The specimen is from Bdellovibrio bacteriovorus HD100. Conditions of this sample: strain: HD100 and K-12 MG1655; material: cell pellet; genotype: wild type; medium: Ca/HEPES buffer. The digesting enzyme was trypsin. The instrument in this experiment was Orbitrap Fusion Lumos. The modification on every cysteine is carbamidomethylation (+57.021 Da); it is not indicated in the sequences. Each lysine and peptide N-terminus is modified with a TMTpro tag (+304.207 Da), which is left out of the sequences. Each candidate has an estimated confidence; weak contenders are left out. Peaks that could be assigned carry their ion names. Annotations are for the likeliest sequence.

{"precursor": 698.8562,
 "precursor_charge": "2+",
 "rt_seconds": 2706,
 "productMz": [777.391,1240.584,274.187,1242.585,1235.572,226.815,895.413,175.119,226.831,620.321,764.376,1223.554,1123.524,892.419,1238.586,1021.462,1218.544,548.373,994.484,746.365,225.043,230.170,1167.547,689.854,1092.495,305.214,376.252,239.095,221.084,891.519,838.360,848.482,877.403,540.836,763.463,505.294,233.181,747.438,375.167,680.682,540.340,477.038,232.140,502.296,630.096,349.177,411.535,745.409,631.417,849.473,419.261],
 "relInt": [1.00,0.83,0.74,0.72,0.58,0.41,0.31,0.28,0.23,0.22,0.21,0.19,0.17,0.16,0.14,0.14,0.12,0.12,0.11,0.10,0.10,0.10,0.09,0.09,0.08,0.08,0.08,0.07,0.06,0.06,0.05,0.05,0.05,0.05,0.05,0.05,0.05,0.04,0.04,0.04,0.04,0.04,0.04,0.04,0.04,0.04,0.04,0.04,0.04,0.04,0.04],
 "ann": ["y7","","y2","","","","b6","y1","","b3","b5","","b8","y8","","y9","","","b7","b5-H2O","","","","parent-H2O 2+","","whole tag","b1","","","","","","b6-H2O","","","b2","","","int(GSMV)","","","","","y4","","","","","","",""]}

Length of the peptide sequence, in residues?
It has 10 residues.

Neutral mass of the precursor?
The calculation (m/z − 1.00728) × 2 returns 1395.698 Da.

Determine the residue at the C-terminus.
Arginine [R].

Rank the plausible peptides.
AEDGSMVEVR 0.99

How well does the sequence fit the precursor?
The theoretical value, m/z 698.8567, yields a relative error of -0.7 ppm.

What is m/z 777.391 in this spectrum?
m/z 777.391 represents y7, namely the last 7 residues (GSMVEVR), charge 1+.

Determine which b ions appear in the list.
b1, b2, b3, b5, b6, b7 and b8.